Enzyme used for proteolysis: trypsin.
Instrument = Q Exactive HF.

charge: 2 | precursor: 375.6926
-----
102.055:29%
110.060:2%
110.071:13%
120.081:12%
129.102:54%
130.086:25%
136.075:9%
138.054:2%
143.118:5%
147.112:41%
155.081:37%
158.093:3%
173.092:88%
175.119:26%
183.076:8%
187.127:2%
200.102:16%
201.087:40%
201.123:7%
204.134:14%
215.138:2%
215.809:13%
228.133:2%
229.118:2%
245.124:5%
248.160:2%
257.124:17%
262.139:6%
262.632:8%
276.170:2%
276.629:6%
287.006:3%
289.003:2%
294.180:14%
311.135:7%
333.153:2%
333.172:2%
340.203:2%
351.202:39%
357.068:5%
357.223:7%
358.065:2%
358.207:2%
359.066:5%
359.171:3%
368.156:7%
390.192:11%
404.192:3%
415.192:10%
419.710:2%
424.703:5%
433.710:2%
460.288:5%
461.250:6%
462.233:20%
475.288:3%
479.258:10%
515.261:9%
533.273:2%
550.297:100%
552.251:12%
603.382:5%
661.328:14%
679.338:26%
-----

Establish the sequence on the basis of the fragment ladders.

Neutral precursor mass: 749.371 Da, from m/z 375.6926 at charge 2+.

y ions, from the C-terminus, starting at water plus a proton (19.018):
y1 147.112: +128.094 = K
y2 294.180: +147.068 = F
y3 351.202: +57.022 = G
y4 479.258: +128.056 = Q
y5 550.297: +71.039 = A
y6 679.338: +129.041 = E
Spacing between the final y ion and MH+: 71.04 = A

This spectrum was matched to AEAQGFK, which has a computed mass of 749.371 Da.

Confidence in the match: firm, 99%
Assignments: imm E 102.06 | imm F 120.08 | y(1)-H2O 129.10 | y(1)-NH3 130.09 | y(1) 147.11 | a(2) 173.09 | b(2)-H2O 183.08 | int. AQ 200.10 | b(2) 201.09 | int. AQG 257.12 | y(2)-H2O 276.17 | y(2) 294.18 | int. QGF 333.15 | y(3) 351.20 | int. AQGF 404.19 | y(4)-H2O 461.25 | y(4)-NH3 462.23 | y(4) 479.26 | y(5)-NH3 533.27 | y(5) 550.30 | y(6)-H2O 661.33 | y(6) 679.34